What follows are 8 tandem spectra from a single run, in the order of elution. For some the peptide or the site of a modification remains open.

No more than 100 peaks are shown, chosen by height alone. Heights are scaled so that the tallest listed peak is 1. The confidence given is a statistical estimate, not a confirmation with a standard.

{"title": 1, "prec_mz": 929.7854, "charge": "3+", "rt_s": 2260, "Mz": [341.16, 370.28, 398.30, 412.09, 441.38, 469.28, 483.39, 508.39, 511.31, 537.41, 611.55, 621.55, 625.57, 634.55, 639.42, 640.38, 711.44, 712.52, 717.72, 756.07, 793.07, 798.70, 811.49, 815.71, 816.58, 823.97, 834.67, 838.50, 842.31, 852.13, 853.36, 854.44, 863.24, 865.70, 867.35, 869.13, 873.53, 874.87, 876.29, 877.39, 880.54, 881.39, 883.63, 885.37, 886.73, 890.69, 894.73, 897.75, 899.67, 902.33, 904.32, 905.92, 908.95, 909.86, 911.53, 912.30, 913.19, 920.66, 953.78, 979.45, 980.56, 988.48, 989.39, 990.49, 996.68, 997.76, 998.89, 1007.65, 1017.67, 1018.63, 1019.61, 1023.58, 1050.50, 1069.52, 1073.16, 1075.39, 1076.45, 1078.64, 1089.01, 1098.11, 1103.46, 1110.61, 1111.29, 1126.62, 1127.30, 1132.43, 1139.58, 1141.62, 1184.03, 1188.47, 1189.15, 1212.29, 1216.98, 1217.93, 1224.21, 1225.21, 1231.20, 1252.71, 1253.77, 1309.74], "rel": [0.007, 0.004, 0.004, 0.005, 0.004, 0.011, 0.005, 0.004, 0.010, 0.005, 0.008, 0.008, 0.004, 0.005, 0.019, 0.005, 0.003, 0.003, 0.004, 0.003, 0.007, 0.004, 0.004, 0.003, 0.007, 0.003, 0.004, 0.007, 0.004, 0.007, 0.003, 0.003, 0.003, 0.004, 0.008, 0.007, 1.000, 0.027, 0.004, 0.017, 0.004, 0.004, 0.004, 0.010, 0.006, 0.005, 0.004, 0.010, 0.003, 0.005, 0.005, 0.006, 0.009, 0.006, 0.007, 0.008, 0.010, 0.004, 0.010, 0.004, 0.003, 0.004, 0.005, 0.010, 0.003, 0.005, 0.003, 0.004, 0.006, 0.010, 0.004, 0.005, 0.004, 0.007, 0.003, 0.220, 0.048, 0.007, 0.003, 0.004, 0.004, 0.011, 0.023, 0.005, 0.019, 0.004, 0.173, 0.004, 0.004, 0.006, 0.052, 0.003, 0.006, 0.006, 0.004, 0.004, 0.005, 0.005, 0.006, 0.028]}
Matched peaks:
mz,ion
1075.39,y25²⁺
873.53,y31³⁺
Proposed peptide: GIP(ox)GAVGAP(ox)GPAGASGDRGEAGAAGPSGP(ox)AGPR (doubtful, 10%); GIP(ox)GAVGAP(ox)GPAGASGDRGEAGAAGPSGPAGP(ox)R (doubtful, 10%); GIP(ox)GAVGAP(ox)GPAGASGDRGEAGAAGP(ox)SGPAGPR (doubtful, 10%); GIP(ox)GAVGAP(ox)GP(ox)AGASGDRGEAGAAGPSGPAGPR (doubtful, 5%)

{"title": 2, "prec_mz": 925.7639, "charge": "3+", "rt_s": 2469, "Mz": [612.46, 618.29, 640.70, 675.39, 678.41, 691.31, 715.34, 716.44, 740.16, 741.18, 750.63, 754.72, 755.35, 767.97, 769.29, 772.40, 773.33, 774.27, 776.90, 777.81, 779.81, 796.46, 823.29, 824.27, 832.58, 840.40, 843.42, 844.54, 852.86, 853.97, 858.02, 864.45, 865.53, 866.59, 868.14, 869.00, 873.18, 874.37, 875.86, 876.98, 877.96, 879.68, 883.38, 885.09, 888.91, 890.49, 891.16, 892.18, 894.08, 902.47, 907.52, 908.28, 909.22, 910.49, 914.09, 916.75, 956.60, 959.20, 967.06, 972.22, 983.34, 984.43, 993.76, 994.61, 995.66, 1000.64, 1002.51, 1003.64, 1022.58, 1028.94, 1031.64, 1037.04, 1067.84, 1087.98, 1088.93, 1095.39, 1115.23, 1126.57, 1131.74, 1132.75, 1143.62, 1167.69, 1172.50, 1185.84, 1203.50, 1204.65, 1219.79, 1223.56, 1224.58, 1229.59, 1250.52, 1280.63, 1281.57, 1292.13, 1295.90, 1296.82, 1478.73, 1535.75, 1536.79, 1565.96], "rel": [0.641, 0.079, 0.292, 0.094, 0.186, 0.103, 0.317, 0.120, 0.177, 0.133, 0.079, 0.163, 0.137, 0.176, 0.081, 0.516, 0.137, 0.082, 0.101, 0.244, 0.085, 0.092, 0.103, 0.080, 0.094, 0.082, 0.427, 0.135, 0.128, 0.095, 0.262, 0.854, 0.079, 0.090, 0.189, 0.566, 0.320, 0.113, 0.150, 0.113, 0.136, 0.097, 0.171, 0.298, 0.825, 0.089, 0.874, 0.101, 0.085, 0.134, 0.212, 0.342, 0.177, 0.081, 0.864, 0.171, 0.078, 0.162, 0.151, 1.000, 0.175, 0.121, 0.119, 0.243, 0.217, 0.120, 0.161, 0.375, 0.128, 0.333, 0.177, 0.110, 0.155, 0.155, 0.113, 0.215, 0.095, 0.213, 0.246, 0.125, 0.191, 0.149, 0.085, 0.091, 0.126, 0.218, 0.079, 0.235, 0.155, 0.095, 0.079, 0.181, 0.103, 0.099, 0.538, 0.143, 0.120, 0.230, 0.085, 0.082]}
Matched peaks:
mz,ion
618.29,y6
715.34,y7 +P
772.40,y8 +G
843.42,y9 +A
956.60,y10 +L
1126.57,y12 +P(ox)G
1223.56,y13 +P
612.46,y13²⁺
1280.63,y14 +G
888.91,y19²⁺
1087.98,y23²⁺
1131.74,y24²⁺ +S
1203.50,y26²⁺ +GS
1295.90,y28²⁺ +PS
864.45,y28³⁺
776.90,b17²⁺
910.49,b20²⁺ +PP(ox)G
967.06,b21²⁺ +L
1002.51,b22²⁺ +A
769.29,b9-H2O
1250.52,b14-NH3
873.18,b19-H2O²⁺
716.44,y7 isotope
773.33,y8 isotope
844.54,y9 isotope
1224.58,y13 isotope
1281.57,y14 isotope
Proposed peptide: QGPSGSSGERGPP(ox)GPMGPP(ox)GLAGPP(ox)GESGR (leaning, 65%); QGPSGSSGERGP(ox)PGPMGPP(ox)GLAGPP(ox)GESGR (doubtful, 5%)

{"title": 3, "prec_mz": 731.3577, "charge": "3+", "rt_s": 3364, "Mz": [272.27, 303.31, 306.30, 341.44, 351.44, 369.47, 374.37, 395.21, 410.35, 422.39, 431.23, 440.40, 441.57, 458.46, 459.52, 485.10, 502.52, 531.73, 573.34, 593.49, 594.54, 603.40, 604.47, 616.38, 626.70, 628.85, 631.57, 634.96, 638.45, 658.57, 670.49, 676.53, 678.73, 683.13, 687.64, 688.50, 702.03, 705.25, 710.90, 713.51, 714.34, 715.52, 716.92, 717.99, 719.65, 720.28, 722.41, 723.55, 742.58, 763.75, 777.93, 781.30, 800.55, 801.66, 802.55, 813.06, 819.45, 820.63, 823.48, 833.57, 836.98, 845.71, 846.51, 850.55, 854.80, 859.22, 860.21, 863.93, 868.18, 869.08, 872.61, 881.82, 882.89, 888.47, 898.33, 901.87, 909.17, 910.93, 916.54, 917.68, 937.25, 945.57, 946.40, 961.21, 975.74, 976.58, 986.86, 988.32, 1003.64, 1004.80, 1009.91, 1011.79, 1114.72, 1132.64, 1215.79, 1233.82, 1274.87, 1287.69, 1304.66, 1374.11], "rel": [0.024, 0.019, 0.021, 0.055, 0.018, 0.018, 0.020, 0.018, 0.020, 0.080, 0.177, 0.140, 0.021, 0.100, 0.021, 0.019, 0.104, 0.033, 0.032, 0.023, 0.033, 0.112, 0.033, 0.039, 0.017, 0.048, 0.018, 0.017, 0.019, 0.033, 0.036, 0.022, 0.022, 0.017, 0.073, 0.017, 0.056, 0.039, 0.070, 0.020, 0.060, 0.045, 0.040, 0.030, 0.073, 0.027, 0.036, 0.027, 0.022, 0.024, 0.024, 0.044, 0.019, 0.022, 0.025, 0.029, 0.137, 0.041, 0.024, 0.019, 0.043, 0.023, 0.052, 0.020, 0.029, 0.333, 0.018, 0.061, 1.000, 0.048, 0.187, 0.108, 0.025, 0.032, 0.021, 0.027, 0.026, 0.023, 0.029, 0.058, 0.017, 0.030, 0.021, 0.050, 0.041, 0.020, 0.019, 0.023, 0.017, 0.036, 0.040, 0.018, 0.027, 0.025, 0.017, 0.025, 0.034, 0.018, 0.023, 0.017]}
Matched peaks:
mz,ion
374.37,y3 +AQR
431.23,y4 +G
502.52,y5 +A
603.40,y6 +T
868.18,y17²⁺
917.68,y18²⁺ +V
961.21,y19²⁺ +S
272.27,b3 +SLA
458.46,b5 +SV
881.82,b18²⁺
859.22,y17-H2O²⁺
440.40,b5-H2O
872.61,b18-H2O²⁺
819.45,y8 or y16²⁺
441.57,b5-H2O isotope
459.52,b5 isotope
604.47,y6 isotope
Proposed peptide: SLASVPQQN(deam)GFSGVSETAGAQR (fairly confident, 85%); SLASVPQQ(deam)NGFSGVSETAGAQR (doubtful, 10%)

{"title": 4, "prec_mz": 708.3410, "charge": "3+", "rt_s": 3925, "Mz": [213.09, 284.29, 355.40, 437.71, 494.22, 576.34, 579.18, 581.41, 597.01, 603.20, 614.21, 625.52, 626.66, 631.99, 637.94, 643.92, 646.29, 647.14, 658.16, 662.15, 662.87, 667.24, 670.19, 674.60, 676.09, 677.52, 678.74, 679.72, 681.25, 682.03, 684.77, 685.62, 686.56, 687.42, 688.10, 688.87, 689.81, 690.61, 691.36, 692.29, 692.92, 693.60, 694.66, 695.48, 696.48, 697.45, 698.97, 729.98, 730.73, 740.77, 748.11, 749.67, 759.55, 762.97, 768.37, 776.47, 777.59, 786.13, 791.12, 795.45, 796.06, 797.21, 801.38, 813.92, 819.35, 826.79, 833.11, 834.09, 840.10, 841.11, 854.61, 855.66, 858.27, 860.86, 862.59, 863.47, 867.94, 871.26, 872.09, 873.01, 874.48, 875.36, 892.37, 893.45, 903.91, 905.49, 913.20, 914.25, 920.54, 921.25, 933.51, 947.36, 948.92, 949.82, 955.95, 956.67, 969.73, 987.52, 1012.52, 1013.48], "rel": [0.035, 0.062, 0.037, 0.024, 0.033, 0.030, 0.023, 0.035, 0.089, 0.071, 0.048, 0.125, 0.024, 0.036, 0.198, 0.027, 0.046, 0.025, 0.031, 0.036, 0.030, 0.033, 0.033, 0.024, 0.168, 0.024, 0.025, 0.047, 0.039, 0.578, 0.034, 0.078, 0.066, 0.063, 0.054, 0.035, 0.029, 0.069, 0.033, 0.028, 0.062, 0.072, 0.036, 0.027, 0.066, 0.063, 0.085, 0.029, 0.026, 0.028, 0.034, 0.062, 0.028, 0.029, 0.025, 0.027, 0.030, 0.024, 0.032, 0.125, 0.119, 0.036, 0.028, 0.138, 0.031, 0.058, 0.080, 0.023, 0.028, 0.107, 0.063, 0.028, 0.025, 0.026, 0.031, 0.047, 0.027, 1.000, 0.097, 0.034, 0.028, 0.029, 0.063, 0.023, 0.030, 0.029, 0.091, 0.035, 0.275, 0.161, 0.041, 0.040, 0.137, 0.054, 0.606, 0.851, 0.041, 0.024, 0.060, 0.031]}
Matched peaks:
mz,ion
813.92,y12²⁺
871.26,y13²⁺ +N
920.54,y14²⁺ +V
955.95,y15²⁺ +A
637.94,y15³⁺
213.09,b2 +VL
284.29,b3 +A
625.52,b6 or b11-H2O²⁺
Proposed peptide: VLAVNQEN(deam)ERLMEEYER (doubtful, 25%); VLAVNQ(deam)ENERLMEEYER (doubtful, 25%)

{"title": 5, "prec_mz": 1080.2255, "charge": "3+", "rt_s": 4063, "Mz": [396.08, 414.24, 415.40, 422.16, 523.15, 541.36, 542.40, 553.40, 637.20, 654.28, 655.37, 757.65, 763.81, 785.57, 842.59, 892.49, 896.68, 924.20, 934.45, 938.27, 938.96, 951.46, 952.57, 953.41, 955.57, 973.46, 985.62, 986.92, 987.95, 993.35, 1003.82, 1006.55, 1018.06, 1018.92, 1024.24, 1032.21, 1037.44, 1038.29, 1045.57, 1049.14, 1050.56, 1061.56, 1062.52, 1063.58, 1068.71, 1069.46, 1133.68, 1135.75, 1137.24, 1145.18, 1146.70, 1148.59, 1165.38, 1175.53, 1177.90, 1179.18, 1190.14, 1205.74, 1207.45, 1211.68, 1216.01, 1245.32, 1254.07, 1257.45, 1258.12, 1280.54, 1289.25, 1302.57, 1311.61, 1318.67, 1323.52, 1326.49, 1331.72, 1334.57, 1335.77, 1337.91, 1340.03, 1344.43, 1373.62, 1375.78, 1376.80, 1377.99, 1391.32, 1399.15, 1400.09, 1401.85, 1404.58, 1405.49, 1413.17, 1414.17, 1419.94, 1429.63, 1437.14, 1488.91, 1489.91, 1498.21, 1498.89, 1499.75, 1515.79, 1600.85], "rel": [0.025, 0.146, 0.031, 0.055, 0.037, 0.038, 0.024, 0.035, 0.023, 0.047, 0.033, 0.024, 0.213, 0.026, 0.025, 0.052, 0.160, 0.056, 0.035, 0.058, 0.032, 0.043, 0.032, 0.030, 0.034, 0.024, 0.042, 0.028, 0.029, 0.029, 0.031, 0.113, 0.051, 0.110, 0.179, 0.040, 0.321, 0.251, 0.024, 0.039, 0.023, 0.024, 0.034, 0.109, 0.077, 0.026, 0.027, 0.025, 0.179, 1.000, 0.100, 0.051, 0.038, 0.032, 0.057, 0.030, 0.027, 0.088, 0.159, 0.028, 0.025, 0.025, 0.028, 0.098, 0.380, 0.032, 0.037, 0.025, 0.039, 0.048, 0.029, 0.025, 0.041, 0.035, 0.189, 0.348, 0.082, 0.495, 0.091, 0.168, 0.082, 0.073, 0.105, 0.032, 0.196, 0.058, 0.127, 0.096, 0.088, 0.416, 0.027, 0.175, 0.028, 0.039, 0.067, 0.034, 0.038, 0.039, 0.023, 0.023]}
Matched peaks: none
Proposed peptide: no reliable match

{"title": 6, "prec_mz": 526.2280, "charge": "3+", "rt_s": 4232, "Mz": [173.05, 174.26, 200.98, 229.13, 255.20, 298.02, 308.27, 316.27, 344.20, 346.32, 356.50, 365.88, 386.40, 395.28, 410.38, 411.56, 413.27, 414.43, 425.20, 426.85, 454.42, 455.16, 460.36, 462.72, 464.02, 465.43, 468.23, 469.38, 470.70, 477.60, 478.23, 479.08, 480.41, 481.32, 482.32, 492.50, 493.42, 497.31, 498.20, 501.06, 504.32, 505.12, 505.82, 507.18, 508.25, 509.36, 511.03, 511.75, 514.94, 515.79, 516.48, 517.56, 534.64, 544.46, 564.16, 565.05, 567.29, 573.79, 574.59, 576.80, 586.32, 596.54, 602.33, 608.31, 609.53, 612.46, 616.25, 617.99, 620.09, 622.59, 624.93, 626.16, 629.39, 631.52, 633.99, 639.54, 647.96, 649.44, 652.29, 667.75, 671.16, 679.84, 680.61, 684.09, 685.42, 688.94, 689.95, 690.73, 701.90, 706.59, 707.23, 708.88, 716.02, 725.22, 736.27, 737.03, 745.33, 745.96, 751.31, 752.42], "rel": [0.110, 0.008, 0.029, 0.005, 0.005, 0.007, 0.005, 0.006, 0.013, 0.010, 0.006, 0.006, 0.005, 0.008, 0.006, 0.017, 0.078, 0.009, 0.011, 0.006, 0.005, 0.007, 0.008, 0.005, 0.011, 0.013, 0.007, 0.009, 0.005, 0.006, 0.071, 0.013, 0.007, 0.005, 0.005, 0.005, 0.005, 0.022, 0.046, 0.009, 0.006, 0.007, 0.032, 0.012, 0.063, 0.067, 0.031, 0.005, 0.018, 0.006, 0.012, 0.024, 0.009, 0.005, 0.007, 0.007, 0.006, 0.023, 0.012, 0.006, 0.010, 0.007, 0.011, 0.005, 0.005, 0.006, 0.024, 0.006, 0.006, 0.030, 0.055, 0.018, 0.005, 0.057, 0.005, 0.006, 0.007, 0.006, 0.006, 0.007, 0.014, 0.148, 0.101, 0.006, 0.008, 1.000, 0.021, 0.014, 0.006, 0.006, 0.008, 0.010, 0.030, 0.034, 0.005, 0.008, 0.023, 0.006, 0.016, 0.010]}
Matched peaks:
mz,ion
509.36,y4
631.52,y10²⁺
688.94,y11²⁺ +D
745.33,y12²⁺ +I
478.23,b8²⁺
616.25,b10²⁺ +LY
716.02,b12²⁺ +AQ
679.84,y11-H2O²⁺
173.05,a2
Proposed peptide: SIDDLEDELYAQK and a calcium ion in place of two protons (+37.947 Da), position not fixed by the fragments (fairly confident, 90%)

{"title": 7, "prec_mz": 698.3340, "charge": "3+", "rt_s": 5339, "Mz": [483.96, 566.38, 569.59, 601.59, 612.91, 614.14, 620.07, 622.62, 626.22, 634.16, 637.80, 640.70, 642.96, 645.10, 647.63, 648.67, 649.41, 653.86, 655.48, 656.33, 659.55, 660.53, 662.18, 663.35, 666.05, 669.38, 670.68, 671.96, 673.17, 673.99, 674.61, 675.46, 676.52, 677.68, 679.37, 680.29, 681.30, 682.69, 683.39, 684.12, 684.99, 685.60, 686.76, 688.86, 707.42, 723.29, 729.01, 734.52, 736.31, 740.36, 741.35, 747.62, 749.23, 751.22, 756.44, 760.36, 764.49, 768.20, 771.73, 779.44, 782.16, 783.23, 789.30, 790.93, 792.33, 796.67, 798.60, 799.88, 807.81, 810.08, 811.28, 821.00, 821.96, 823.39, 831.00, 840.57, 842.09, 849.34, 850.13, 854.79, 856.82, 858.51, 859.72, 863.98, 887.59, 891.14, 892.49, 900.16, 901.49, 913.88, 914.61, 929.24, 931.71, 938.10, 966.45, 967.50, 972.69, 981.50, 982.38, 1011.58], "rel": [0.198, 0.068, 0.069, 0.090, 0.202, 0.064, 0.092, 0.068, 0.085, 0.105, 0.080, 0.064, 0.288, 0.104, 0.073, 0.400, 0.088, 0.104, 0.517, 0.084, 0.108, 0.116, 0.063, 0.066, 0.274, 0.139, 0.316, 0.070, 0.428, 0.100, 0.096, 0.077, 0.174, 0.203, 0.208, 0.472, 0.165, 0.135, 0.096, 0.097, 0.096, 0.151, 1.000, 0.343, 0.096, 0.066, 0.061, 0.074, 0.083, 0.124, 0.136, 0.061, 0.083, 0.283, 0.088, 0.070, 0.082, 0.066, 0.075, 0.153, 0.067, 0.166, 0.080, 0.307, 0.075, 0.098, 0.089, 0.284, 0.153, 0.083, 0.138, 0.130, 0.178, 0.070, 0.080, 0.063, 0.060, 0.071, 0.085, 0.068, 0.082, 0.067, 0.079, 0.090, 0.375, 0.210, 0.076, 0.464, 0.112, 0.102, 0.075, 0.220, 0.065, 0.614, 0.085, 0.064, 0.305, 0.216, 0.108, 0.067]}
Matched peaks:
mz,ion
566.38,y5
680.29,y6 +N
901.49,y16²⁺
707.42,b12²⁺
764.49,b13²⁺ +N
821.96,b14²⁺ +D
887.59,b15²⁺ +M
938.10,b16²⁺ +T
981.50,b17²⁺ +S
972.69,b17-H2O²⁺
681.30,y6 isotope
Proposed peptide: YKAISDELDH(cam)ALNDMTSI (doubtful, 25%); YKAISDELD(cam)HALNDMTSI (doubtful, 20%); (cam)-YKAISDELDHALNDMTSI (doubtful, 10%)

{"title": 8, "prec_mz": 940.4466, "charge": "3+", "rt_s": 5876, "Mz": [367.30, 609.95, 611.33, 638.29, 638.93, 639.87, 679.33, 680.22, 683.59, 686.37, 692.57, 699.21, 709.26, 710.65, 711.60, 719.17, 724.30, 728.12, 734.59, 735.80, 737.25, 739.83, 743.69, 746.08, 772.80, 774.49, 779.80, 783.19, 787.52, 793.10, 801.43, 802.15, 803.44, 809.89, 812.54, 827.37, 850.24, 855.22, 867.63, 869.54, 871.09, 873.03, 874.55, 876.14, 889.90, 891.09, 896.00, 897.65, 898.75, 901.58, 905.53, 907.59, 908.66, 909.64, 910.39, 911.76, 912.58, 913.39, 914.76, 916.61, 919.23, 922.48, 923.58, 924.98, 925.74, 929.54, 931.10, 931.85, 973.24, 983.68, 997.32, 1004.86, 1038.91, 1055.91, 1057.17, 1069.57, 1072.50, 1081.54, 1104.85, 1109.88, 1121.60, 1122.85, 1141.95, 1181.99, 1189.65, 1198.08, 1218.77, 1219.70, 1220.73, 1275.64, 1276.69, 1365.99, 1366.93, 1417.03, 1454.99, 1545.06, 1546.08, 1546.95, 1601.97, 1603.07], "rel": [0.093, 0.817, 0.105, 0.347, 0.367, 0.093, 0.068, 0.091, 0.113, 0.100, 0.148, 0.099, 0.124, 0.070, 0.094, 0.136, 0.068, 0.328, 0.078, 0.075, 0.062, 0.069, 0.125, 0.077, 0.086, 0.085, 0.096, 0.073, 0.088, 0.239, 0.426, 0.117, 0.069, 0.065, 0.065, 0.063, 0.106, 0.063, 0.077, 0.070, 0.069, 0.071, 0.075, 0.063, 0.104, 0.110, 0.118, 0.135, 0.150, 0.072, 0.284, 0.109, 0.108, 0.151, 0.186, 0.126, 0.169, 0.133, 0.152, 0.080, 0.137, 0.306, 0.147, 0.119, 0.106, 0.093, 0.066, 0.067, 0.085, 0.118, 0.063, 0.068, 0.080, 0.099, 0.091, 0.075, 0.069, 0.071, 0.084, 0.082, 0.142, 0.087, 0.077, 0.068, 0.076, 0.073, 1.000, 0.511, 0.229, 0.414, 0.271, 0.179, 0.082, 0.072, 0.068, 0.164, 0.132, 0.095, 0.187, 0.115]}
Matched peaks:
mz,ion
909.64,y8
1121.60,y10 +PD
1218.77,y11 +P
609.95,y11²⁺
1365.99,y12 +F
683.59,y12²⁺
734.59,b6
1454.99,b12
728.12,b12²⁺
1601.97,b13 +F
801.43,b13²⁺
850.24,b14²⁺ +P
898.75,b15²⁺ +P
1141.95,b20²⁺
692.57,b11²⁺ or y6-NH3
719.17,y13²⁺ or b12-H2O²⁺
1219.70,y11 isotope
1366.93,y12 isotope
1603.07,b13 isotope
Proposed peptide: FSKEEIDQM(cam)FAAFPPDVTGNLDYK (doubtful, 10%); FSKEEID(cam)QMFAAFPPDVTGNLDYK (doubtful, 5%); FSK(cam)EEIDQMFAAFPPDVTGNLDYK (doubtful, 5%); (cam)-FSKEEIDQMFAAFPPDVTGNLDYK (doubtful, 5%)

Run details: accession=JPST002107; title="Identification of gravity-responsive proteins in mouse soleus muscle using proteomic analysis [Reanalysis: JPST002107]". The sample originates from Mus musculus. Experimental condition: strain: C57BL/6J; material: soleus muscle; treatment: hypergravity. The proteins underwent trypsin digestion. The instrument was LTQ Orbitrap Elite. Fragments were measured at unit resolution, so match them within 0.5 m/z.